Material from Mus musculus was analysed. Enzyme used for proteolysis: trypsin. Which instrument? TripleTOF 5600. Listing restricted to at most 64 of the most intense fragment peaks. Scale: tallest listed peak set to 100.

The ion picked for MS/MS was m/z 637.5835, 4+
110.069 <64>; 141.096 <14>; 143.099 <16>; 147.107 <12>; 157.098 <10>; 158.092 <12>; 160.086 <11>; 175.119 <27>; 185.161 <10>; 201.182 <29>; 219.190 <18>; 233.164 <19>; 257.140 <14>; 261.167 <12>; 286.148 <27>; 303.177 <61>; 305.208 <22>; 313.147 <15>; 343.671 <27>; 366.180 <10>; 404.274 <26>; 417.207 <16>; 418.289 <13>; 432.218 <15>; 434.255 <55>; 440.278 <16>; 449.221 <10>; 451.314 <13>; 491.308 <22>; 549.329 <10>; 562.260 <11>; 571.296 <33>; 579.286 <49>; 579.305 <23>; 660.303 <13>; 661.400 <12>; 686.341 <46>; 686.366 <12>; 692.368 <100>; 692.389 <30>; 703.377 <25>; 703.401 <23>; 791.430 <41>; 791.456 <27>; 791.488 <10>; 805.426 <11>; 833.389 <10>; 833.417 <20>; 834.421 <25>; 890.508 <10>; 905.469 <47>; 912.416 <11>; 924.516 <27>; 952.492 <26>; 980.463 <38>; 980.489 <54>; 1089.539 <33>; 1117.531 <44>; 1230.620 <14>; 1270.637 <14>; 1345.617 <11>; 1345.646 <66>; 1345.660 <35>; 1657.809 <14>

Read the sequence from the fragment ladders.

Precursor record: m/z 637.5835 | charge 4+ | neutral mass 2546.305 Da.

y ladder as read from the C-terminus, with water plus a proton (19.018) as the base:
y1 175.119: +156.101 = R
y2 303.177: +128.058 = Q
y3 432.218: +129.041 = E
y4 579.286: +147.068 = F
y5 692.368: +113.082 = L/I
y6 791.430: +99.062 = V
y7 890.508: +99.078 = V
From: last y ion; to: whole peptide (MH+); difference: 1656.80 = a gap that this step does not resolve

b series, read from the N-terminus, beginning at a proton (1.007):
b1 434.255: +433.248 = E with the terminal +304.21
b3 686.341: +252.086 = a gap that may be D + H (this step gives no order)
b4 833.417: +147.076 = F
b5 980.489: +147.072 = F
b6 1117.531: +137.042 = H
b7 1230.620: +113.089 = L/I
b8 1345.646: +115.026 = D
b ion 1657.809: +312.163 = a gap that this step does not resolve

That gives (+304.21)-E[gap 252.086]FFHLD[gap 312.163]VVLFEQR; these steps do not settle the rest. L = Leu or Ile.

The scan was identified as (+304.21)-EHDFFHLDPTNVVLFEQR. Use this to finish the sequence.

252.086: HD, 252.086 by calculation
312.163: PTN, 312.143 by calculation
The whole peptide comes to 2546.286 Da, against 2546.305 measured.

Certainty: 0.90
Ion assignments: 110.07 is imm. H | 158.09 is y(1)-NH3 | 175.12 is y(1) | 286.15 is y(2)-NH3 | 303.18 is y(2) | 343.67 is b(3)²⁺ | 417.21 is b(4)²⁺ | 432.22 is y(3) | 434.26 is b(1) | 449.22 is b(8)³⁺ | 562.26 is y(4)-NH3 | 579.29 is y(4) | 686.34 is b(3) | 692.37 is y(5) | 791.43 is y(6) | 833.42 is b(4) | 890.51 is y(7) | 980.49 is b(5) | 1089.54 is a(6) | 1117.53 is b(6) | 1230.62 is b(7) | 1345.65 is b(8) | 1657.81 is b(11)